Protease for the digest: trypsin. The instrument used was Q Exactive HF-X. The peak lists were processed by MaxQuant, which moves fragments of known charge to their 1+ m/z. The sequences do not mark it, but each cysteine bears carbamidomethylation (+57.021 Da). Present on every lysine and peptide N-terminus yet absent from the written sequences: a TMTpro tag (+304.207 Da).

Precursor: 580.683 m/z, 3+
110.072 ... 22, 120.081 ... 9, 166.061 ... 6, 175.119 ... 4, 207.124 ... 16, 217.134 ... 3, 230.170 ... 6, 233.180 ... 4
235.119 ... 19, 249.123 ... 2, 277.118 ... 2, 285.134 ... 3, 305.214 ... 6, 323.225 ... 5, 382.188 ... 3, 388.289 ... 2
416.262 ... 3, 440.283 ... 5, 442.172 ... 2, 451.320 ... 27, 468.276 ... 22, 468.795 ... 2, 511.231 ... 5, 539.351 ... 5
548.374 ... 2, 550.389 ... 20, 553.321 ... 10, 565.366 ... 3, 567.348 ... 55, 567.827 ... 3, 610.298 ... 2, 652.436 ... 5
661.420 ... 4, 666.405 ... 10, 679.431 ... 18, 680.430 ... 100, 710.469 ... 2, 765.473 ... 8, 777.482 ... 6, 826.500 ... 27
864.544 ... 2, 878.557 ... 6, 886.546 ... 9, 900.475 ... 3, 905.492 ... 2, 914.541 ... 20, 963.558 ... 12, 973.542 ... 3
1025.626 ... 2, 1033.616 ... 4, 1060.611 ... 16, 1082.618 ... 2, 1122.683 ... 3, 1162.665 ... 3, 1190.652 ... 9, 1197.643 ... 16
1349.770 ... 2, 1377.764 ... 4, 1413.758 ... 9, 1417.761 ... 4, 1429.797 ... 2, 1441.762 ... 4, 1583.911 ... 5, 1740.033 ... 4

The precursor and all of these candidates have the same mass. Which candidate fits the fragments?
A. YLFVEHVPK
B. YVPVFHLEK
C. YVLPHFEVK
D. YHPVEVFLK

Best fit: C
For the b and y ions, the match counts are 3 for A, 3 for B, 12 for C and 2 for D.

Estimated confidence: very high, 99%
Identified fragments: 110.072 (imm H), 120.081 (imm F), 207.124 (int. PH-28), 235.119 (int. PH), 249.123 (int. FE-28), 277.118 (int. FE), 285.134 (int. HF), 305.214 (tag ion), 382.188 (int. PHF), 440.283 (a1), 451.320 (y1), 468.276 (b1), 511.231 (int. PHFE), 539.351 (a2), 550.389 (y2), 567.348 (b2), 610.298 (int. PHFEV), 652.436 (a3), 661.420 (y3-18), 679.431 (y3), 680.430 (b3), 777.482 (b4), 826.500 (y4), 886.546 (a5), 914.541 (b5), 963.558 (y5), 1060.611 (y6), 1162.665 (a7), 1190.652 (b7), 1740.033 (prec)